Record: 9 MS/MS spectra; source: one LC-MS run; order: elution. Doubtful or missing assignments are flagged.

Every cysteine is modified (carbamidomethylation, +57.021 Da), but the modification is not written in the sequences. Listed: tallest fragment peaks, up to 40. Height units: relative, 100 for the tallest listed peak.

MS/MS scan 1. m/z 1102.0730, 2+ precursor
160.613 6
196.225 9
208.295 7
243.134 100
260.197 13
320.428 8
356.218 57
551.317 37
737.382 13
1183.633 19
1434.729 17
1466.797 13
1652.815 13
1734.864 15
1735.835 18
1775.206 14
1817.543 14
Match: IELIGNENHGLYLADQYIK, 0.90
Precursor mass error: -0.3 ppm; Intensity explained: 72%; Precursor neutral mass: 2202.131 Da
Fragment matches: 243.134 (b2), 260.197 (y2), 356.218 (b3), 551.317 (y4), 737.382 (y6), 1183.633 (y10), 1434.729 (y12), 1652.815 (b15)

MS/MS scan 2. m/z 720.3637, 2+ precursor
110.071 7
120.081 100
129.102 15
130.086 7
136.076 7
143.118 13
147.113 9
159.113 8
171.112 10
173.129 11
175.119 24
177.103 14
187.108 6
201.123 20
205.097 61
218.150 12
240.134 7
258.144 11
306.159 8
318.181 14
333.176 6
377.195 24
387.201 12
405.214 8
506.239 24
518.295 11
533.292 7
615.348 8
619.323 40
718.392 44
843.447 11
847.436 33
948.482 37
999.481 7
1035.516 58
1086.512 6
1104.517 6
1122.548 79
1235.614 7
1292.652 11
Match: FGLSSTEVLEAMR, 0.99
Precursor mass error: +0.2 ppm; Intensity explained: 83%; Precursor neutral mass: 1438.713 Da
Fragment matches: 120.081 (imm(F)), 143.118 (int. GL-28), 171.112 (int. GL), 173.129 (int. LS-28), 175.119 (y1), 177.103 (a2), 201.123 (int. LS), 205.097 (b2), 240.134 (int. GLS-18), 258.144 (int. GLS), 306.159 (y2), 318.181 (b3), 377.195 (y3), 387.201 (b4-18), 405.214 (b4), 506.239 (y4), 619.323 (y5), 718.392 (y6), 847.436 (y7), 948.482 (y8), 1035.516 (y9), 1122.548 (y10), 1292.652 (y12)

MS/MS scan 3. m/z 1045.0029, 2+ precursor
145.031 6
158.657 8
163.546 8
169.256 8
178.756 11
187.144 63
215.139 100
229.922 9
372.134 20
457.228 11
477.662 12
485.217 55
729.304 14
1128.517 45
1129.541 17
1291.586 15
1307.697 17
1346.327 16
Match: TLVPCNLYGEFDKFEEK, 0.60; alternatively other, 0.40
Precursor neutral mass: 2087.991 Da
Fragment matches: 187.144 (a2), 215.139 (b2), 372.134 (int. PCN), 485.217 (int. PCNL), 1128.517 (y9), 1129.541 (b10-18), 1291.586 (y10)

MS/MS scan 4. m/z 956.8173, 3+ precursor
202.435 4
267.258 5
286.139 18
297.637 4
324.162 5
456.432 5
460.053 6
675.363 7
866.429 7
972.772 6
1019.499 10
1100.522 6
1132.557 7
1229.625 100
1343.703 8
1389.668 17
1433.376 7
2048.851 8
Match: GLDISGVSHVFNYHLPLNTESYIHR, 0.90
Precursor mass error: -1.9 ppm; Intensity explained: 74%; Protein match: DEAD-box ATP-dependent RNA helicase RhpA (rhpA, O25029); Protein's organism: Helicobacter pylori; Precursor neutral mass: 2867.430 Da
Fragment matches: 286.139 (b3), 324.162 (int. VSH), 675.363 (y5), 866.429 (b9), 1019.499 (y8), 1132.557 (y9), 1229.625 (y10), 1389.668 (b13)

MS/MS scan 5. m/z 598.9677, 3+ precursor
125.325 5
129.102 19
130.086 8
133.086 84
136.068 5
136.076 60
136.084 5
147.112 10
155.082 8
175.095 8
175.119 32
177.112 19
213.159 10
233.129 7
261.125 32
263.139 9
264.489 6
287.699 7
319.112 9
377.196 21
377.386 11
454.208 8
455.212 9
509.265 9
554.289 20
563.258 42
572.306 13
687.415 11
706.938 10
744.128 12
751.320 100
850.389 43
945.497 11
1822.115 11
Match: SGTLNVPYIVGMGEAMR, 0.90
Precursor mass error: +0.5 ppm; Intensity explained: 58%; Precursor neutral mass: 1793.881 Da
Fragment matches: 136.076 (imm(Y)), 175.119 (y1), 213.159 (int. IV), 233.129 (int. PY-28), 261.125 (int. PY), 377.196 (y3), 554.289 (b6-18), 563.258 (y5), 572.306 (b6), 751.320 (y7), 850.389 (y8), 945.497 (b9)

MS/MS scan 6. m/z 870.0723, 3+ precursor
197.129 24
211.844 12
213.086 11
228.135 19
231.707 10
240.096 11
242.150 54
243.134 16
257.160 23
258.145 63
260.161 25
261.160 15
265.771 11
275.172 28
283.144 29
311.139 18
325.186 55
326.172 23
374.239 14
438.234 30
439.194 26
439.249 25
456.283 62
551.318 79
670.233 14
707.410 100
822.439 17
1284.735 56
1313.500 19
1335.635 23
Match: YFQMACDGGILGSCNNLGVLYQK, 0.90
Precursor mass error: +1.2 ppm; Intensity explained: 48%; Precursor neutral mass: 2607.195 Da
Fragment matches: 228.135 (int. NL), 257.160 (y2-18), 258.145 (y2-17), 275.172 (y2), 283.144 (a2), 311.139 (b2), 438.234 (y3), 439.194 (b3), 551.318 (y4), 707.410 (y6), 1335.635 (y12-17)

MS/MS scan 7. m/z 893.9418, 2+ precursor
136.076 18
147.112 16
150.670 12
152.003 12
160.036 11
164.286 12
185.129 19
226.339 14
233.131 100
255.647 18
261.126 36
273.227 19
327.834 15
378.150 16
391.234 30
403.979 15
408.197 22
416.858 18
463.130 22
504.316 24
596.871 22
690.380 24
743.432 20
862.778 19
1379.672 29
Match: M(+15.99)LFCSESLLGELPFK, 0.90
Precursor mass error: +0.5 ppm; Intensity explained: 50%; Protein match: Valine--tRNA ligase (valS, P56000); Protein's organism: Helicobacter pylori; Precursor neutral mass: 1785.869 Da
Fragment matches: 147.112 (y1), 233.131 (a2), 261.126 (b2), 391.234 (y3), 408.197 (b3), 504.316 (y4), 690.380 (y6), 1379.672 (y12)

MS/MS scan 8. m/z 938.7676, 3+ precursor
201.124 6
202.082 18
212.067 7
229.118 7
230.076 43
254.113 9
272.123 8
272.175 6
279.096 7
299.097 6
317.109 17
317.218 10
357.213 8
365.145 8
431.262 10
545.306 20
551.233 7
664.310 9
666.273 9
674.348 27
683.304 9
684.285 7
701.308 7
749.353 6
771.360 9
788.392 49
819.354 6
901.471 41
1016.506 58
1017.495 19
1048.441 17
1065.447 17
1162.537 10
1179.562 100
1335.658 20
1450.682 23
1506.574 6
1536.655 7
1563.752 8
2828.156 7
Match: DNSPSSISNYWLDGVYDINENNGIK, 0.99
Precursor mass error: +1.0 ppm; Intensity explained: 88%; Precursor neutral mass: 2813.281 Da
Fragment matches: 201.124 (int. SI), 202.082 (a2), 212.067 (b2-18), 229.118 (int. LD), 230.076 (b2), 254.113 (int. SPS-18), 272.123 (int. SPS), 279.096 (int. YD), 299.097 (b3-18), 317.109 (b3), 317.218 (y3), 365.145 (int. SNY), 431.262 (y4), 545.306 (y5), 674.348 (y6), 683.304 (b7-18), 684.285 (b7-17), 701.308 (b7), 771.360 (y7-17), 788.392 (y7), 901.471 (y8), 1016.506 (y9), 1017.495 (y9 isotope), 1065.447 (b10), 1162.537 (y10-17), 1179.562 (y10), 1335.658 (y12), 1450.682 (y13), 1536.655 (b14), 1563.752 (y14)

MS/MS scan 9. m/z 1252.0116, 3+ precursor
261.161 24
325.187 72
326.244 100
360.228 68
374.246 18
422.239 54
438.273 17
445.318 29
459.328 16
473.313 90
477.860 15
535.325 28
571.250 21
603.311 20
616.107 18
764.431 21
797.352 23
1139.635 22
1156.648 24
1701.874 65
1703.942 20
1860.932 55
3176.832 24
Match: LIVFLNENNVPVQLTSISAPEHKFEGLTQIFQK, 0.60; alternatively other, 0.40
Precursor neutral mass: 3753.013 Da
Fragment matches: 261.161 (int. FL), 325.187 (int. PVQ), 326.244 (b3), 360.228 (int. IVF), 422.239 (y3), 438.273 (int. PVQL), 445.318 (a4), 473.313 (b4), 535.325 (y4), 764.431 (y6), 1156.648 (b10)

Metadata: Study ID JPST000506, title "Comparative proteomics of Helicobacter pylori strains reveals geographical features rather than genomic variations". Recorded for this sample: organism: Helicobacter pylori. The digest was prepared with trypsin.